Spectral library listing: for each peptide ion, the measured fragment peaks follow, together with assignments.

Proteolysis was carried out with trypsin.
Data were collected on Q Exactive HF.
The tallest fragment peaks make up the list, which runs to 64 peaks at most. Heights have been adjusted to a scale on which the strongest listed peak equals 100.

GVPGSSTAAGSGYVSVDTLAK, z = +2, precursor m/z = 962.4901
120.0809 26
127.0861 14
129.1023 100 a2
130.0862 23 y1-NH3
136.0755 70 Y immonium
138.0549 26
147.1129 36 y1
155.0808 66
168.0656 14
169.1336 16
171.1132 18
172.1079 17
173.0924 13
173.1284 43
175.1185 38
191.1184 13
200.1386 21 y2-H2O
201.1237 25 y2-NH3
204.0871 16
211.1437 18
212.1035 15
217.0821 17
218.1500 42 y2
224.1028 19 int. PGS-H2O
226.1182 17 int. TAA-H2O
239.1141 21
242.1130 98 int. PGS
244.1297 25 int. TAA
267.1082 22
272.1728 17
293.1237 27
298.1390 14
301.1500 14 int. TAAG
311.1346 54
313.1510 14
329.1447 26 int. PGSS
331.2345 18 y3
368.1574 15
384.1893 15
394.1731 43
412.1823 33
430.1901 13 int. PGSST
432.2834 47 y4
464.2158 17
465.2115 20
483.2190 28
523.2589 15
536.2495 14
547.3085 32 y5
572.2641 17
611.2706 15
652.3026 30
733.4120 48 y7
824.8815 28
832.4744 18 y8
838.3651 35
985.4359 53
1052.5494 16 y10
1139.5920 17 y11
1196.6163 70 y12
1197.6051 34
1267.6470 41 y13
1285.5829 19
1338.6741 17 y14
Reliability: secure, 99%

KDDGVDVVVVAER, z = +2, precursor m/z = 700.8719
120.0810 37
129.1023 100
130.0497 14
130.0862 8
136.0757 77
141.1022 32
145.0971 9
147.1126 8
148.0608 16
156.0762 9
158.0923 8 y1-NH3
159.0768 8
169.0969 42
169.1333 32
173.0917 12
175.1192 58 y1
181.0972 9
183.1495 8
185.0557 14
187.1075 10
187.1440 9
197.1282 26
199.1076 12
201.1230 15
213.0870 11
215.1032 9
217.0822 9
226.1182 29 b2-H2O
227.1021 13 b2-NH3
229.1183 10
240.1333 8
244.1284 22 b2
245.0751 8
263.0864 17
266.1500 22
284.1592 11
287.1345 9 y2-NH3
288.0826 9 int. DDG
298.1383 11
312.1543 13
318.1445 11
341.1458 12 b3-H2O
359.1557 19 b3
365.2183 17
375.1991 10 y3
387.1499 8 int. DDGV
411.2227 11
474.2646 15 y4
487.2499 19
504.2738 9
516.2637 13
573.3358 26 y5
601.2245 16
630.2699 14 b6
661.3585 10
672.4070 36 y6
771.4744 46 y7
886.4974 67 y8
960.4493 9
985.5576 12 y9
1042.5878 41 y10
1157.6019 30 y11
1272.6456 35 y12
1273.6257 17
Reliability: secure, 99%

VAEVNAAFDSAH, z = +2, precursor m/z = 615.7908
120.0811 19 F immonium
129.1026 33
130.0863 6
136.0758 15
138.0554 12
143.1180 73 a2
155.0812 10
155.1178 5
156.0769 78 y1
158.0924 9 int. NA-CO
159.0765 6 int. SA
159.0921 10
169.0972 7
171.1129 100 b2
173.0924 11 int. AE-CO
173.1284 23
175.1194 19
183.1128 32
186.0877 11 int. NA
201.0874 22 int. AE
201.1231 27 int. EV-CO
209.1028 5 y2-H2O
211.1080 8 int. EV-H2O
214.1196 10 int. VN
219.0796 8
226.1546 7
227.1153 20 y2
229.1193 6 int. EV
233.1309 7
240.1346 6
244.1654 7
254.1501 20
255.1458 10
257.1241 12 int. NAA
272.1616 17 a3
276.1671 20
283.1407 5
285.1578 10 int. VNA
300.1557 46 b3
311.1726 5
314.1463 24 y3
325.1517 13
341.2190 6
363.2180 5
396.1889 5
405.2091 6
429.1714 19 y4
472.2887 46
534.2515 10
571.3552 15
576.2414 26 y5
647.2774 21 y6
672.4057 36
697.3146 33
718.3126 13 y7
743.4449 13
810.4000 24
832.3588 16 y8
893.4261 7
894.4406 7
931.4277 7 y9
964.4727 10
1051.5077 11
1052.5104 11
Reliability: secure, 99%

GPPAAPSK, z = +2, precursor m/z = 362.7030
127.0865 88 a2
136.5868 18
147.1130 30 y1
155.0814 18 b2
162.8296 16
169.0971 21 int. PA
191.2881 16
218.4254 21
234.1460 22 y2
250.9462 30
268.9546 76
331.1965 100 y3
396.1240 17
402.2345 27 y4
538.7238 15
570.3249 56 y6
602.6090 17
734.0007 19
Reliability: secure, 99%